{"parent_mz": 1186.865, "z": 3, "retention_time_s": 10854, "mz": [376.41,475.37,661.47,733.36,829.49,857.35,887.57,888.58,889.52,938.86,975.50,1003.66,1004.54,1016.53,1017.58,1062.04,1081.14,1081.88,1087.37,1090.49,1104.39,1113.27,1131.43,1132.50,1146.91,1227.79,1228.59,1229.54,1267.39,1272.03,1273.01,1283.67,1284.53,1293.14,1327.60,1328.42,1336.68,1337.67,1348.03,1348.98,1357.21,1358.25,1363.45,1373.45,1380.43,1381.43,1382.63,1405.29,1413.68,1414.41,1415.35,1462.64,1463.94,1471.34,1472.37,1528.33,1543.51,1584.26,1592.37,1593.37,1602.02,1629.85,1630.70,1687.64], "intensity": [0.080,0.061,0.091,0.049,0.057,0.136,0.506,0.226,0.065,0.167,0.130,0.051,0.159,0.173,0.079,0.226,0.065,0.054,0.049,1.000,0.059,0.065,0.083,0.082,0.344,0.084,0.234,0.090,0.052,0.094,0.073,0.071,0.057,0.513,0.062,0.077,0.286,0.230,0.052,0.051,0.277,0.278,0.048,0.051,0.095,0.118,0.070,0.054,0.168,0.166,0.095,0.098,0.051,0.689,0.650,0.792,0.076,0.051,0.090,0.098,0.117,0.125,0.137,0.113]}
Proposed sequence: NADGFIDLEEYIGDMYSHDGNADEPEWVK[TMT6plex] [99%]
Mods: a TMT 6/10/11-plex tag on K29 | Elemental formula: C154[13C]4H225N36[15N]O55S | Theoretical neutral mass: 3557.5772 Da | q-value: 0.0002 | Species: Mus musculus | Precursor neutral mass: 3557.573 Da
Fragment assignments: 376.41 -> y1, 475.37 -> y2, 661.47 -> y3, 887.57 -> y5, 1016.53 -> y6, 1131.43 -> y7, 938.86 -> y14²⁺, 1146.91 -> y18²⁺, 1357.21 -> y21²⁺, 1413.68 -> y22²⁺, 1471.34 -> y23²⁺, 1629.85 -> y26²⁺, 1687.64 -> y27²⁺, 733.36 -> b7, 975.50 -> b9, 1104.39 -> b10, 1267.39 -> b11, 1380.43 -> b12, 1272.03 -> b23²⁺, 1336.68 -> b24²⁺, 1283.67 -> y20-H2O²⁺, 829.49 -> b8-NH3, 1327.60 -> b24-H2O²⁺, 1462.64 -> y23-NH3²⁺ or y23-H2O²⁺, 1592.37 -> b28²⁺ or y25-H2O²⁺, 888.58 -> y5 M+1, 1017.58 -> y6 M+1

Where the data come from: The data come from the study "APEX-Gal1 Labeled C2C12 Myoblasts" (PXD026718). The sample was sourced from Mus musculus. Conditions of this sample: strain: C2C12; material: myoblast cells; treatment: APEX-galectin-1 proximity labeling; extract: streptavidin enrichment of biotinylated proteins. The proteins underwent trypsin digestion. Spectra were acquired by CID fragmentation; the instrument was Orbitrap Fusion. Fragment tolerance: 0.5 m/z.